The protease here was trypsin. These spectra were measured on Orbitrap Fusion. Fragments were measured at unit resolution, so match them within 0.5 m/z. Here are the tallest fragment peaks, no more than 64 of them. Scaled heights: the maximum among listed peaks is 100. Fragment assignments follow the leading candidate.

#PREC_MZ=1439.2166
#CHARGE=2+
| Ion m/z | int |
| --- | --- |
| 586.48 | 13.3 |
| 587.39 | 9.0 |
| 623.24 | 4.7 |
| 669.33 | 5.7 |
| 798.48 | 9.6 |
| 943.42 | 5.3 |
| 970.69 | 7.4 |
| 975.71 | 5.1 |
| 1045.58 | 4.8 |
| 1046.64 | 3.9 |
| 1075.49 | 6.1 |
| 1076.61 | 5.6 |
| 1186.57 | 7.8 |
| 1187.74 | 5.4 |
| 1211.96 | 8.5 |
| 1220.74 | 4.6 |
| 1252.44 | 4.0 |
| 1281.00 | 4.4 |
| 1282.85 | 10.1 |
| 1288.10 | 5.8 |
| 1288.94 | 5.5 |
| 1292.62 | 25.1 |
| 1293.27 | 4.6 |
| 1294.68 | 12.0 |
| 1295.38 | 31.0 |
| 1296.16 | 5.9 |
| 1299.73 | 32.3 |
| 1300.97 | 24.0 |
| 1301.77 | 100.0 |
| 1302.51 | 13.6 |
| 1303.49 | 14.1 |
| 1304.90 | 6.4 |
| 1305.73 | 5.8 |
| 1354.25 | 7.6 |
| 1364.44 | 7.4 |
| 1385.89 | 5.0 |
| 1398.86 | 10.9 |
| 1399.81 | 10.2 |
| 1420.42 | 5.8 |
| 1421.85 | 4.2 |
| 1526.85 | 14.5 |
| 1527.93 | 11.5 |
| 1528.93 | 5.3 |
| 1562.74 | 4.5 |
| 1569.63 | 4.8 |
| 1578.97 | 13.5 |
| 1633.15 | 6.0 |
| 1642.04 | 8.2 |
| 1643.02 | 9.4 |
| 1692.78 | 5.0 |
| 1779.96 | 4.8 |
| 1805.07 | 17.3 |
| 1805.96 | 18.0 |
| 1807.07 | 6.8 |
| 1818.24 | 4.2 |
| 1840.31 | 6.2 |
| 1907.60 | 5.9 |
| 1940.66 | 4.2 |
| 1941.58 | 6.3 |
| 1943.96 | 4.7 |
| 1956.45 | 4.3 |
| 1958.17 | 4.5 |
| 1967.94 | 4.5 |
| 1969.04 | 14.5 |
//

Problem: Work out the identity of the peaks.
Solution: y6 at 586.48, y8 at 798.48, y10 at 970.69, y12 at 1186.57, y13 at 1299.73, y14 at 1398.86, y15 at 1526.85, y16 at 1642.04, y17 at 1805.07, y18 at 1967.94, b13 at 1578.97, y13-NH3 at 1282.85, a9 at 1045.58, y12 iso1 at 1187.74, y14 iso1 at 1399.81, y15 iso1 at 1527.93, y16 iso1 at 1643.02, y17 iso1 at 1805.96

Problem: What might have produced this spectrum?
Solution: YIPSNTFSYYDQVLDTTALVGAVPSR, 0.99

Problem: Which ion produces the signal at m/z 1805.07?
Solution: The signal at m/z 1805.07 corresponds to y17, namely the last 17 residues (YDQVLDTTALVGAVPSR), charge 1+.

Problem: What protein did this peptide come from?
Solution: 5-methyltetrahydropteroyltriglutamate--homocysteine S-methyltransferase (KP509_12G086700, A0A8T2TNS2), residues 160 to 185 (shared; other genes: 1).

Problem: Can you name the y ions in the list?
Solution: y6, y8, y10, y12, y13, y14, y15, y16, y17 and y18.